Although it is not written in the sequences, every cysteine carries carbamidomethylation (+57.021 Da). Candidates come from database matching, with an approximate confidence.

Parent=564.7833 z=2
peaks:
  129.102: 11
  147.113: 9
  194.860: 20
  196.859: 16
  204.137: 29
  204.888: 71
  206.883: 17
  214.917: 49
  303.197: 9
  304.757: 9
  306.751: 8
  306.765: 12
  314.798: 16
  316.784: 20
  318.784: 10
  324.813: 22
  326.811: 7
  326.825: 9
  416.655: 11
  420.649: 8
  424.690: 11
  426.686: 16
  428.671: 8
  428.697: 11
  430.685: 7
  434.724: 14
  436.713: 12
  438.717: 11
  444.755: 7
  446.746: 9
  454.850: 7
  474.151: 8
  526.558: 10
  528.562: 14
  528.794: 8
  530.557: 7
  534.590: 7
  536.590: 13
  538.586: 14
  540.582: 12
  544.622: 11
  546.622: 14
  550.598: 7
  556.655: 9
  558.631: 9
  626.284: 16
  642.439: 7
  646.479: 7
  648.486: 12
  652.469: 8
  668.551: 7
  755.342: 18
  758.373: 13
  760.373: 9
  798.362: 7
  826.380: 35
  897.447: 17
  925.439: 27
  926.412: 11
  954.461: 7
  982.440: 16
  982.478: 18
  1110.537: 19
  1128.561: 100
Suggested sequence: ERQPDEAVGK
Match probability: 0.95
Calculated mass: 1127.5571 Da | Precursor mass error: -4.5 ppm | Backbone bonds with an ion: 5 of 9 | Observed mass: 1127.552 Da
Fragment ions: 129.102 [y1-H2O] | 147.113 [y1] | 204.137 [y2] | 303.197 [y3] | 626.284 [b5] | 755.342 [b6] | 826.380 [b7] | 897.447 [a8] | 925.439 [b8] | 954.461 [a9] | 982.440 [b9] | 982.478 [y9-NH3] | 1128.561 [prec]

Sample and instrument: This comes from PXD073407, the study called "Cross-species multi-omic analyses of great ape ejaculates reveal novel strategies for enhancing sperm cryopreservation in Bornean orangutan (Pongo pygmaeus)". Species listed for the study: Pan troglodytes and Pongo pygmaeus. Ejaculates were centrifuged to separate seminal plasma from PBS-washed sperm. Proteins were run on 10% SDS-PAGE and each lane cut into 4 slices, then reduced, alkylated and digested with Lys-C/trypsin. Peptides were desalted and analysed by LC-MS/MS on an Orbitrap Fusion and searched against human SwissProt with Mascot. Sample details: material: sperm cells. Protease: trypsin. What were the spectra measured on? Orbitrap Fusion.